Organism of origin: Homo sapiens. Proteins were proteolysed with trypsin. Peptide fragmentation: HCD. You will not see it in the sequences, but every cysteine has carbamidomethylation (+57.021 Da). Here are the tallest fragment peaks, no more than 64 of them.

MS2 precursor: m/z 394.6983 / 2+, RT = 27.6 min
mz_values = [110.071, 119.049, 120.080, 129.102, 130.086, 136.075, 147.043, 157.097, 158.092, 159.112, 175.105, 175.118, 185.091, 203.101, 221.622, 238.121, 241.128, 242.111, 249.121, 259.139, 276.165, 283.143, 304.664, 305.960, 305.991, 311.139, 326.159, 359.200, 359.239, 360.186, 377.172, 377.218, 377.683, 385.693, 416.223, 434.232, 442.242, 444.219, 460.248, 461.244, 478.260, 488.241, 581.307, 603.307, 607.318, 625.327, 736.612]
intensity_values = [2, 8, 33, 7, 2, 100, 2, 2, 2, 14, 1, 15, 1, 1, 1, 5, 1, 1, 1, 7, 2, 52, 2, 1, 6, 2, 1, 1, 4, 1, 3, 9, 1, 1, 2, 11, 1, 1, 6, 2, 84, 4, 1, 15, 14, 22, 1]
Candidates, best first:
- YFTTTR (99%)
Molecular formula: C36H53N9O11 | Cleavages seen: 5 of 5 | Taxon: Homo sapiens | Order not shown by the fragments: none
Fragment ions: [(120.080, "imm. F"), (136.075, "imm. Y"), (158.092, "y1-NH3"), (175.105, "int TT-CO"), (175.118, "y1"), (185.091, "int TT-H2O"), (203.101, "int TT"), (249.121, "int FT"), (259.139, "y2-NH3"), (276.165, "y2"), (283.143, "a2"), (311.139, "b2"), (359.200, "y3-H2O"), (360.186, "y3-NH3"), (377.218, "y3"), (385.693, "precursor-H2O^2"), (460.248, "y4-H2O"), (478.260, "y4"), (607.318, "y5-H2O"), (625.327, "y5")]